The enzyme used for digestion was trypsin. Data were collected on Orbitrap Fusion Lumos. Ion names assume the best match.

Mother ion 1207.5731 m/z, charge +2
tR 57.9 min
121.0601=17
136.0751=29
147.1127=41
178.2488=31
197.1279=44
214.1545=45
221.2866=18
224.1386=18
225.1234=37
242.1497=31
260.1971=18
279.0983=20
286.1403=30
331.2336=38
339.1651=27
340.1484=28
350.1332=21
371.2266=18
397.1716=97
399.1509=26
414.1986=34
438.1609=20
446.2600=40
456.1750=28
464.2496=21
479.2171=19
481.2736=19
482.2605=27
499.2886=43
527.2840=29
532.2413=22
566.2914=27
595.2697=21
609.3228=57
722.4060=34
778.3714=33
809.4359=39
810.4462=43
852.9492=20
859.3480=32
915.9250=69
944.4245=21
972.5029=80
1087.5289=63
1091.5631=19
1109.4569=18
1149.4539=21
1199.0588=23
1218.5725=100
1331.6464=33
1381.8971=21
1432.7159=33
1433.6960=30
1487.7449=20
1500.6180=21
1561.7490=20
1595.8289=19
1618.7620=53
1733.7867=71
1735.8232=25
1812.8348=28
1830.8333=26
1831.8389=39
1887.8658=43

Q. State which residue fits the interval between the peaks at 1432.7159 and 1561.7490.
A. Observed difference: 129.0331. Matching residue: glutamate (E). Residue mass: 129.0426.

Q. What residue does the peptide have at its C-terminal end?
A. K = lysine.

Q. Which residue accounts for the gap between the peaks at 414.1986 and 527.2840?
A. Gap: 113.0854 | Match: leucine or isoleucine (L/I) | Residue mass: 113.0841

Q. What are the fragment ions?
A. y1 (147.11), y2 (260.20), y3 (331.23), y4 (446.26), y5 (609.32), y6 (722.41), y7 (809.44), y8 (972.50), y9 (1087.53), y10 (1218.57), y11 (1331.65), y12 (1432.72), y13 (1561.75), y14 (1618.76), y15 (1733.79), y16 (1830.83), y16(2+) (915.93), y17 (1887.87), y17(2+) (944.42), b2 (242.15), b4 (414.20), b5 (527.28), y16-18 (1812.83), b2-18 (224.14), b2-17 (225.12), b3-18 (339.17), b3-17 (340.15), b4-17 (397.17), b6-18 (566.29), b8-18 (778.37), a2 (214.15), a5 (499.29), prec-17(2+) (1199.06), internal-DY (279.10), internal-LDG (286.14), internal-YDA (350.13), internal-PN[Deamidated]GE (399.15), immonium Y (136.08), y16 M+1 (1831.84)

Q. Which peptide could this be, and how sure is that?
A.
- QLDGLGPN[Deamidated]GETIMDYSIYDAIK [confident, 99%]

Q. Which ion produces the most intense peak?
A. m/z: 1218.5725 | Ion: y10 | Description: the last 10 residues (MDYSIYDAIK), charge 1+

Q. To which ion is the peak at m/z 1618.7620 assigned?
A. Identity of m/z 1618.7620: y14 - the last 14 residues (GETIMDYSIYDAIK), charge 1+.